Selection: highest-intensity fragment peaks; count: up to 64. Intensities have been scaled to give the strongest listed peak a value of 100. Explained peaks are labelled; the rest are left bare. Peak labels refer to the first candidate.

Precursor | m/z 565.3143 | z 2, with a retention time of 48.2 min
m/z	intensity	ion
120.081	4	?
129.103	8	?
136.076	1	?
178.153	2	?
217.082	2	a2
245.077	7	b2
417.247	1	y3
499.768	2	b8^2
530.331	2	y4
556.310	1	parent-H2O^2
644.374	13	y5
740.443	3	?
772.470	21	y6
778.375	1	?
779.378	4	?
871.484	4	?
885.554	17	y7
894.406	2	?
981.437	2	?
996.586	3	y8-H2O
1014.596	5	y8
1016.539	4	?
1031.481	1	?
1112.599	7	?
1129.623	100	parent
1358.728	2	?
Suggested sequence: DEIKNLREL (prob. 0.99)
Modifications: none
Elemental formula: C48H84N14O17
Theoretical neutral mass: 1128.6139 Da
Mass error: +0.1 ppm
Bonds covered: 7 of 8
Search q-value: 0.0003
Source protein: LON peptidase N-terminal domain and RING finger protein 1 (LONRF1, Q17RB8)
Protein positions: 675-683
Taxon: Homo sapiens
Residues the ladder does not order: R7-E8

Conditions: The sample material stems from Homo sapiens. Conditions of this sample: strain: HCT116; material: colon cancer cells. Proteolytic digestion was not part of the sample preparation. The mass spectrometer was Orbitrap Fusion Lumos.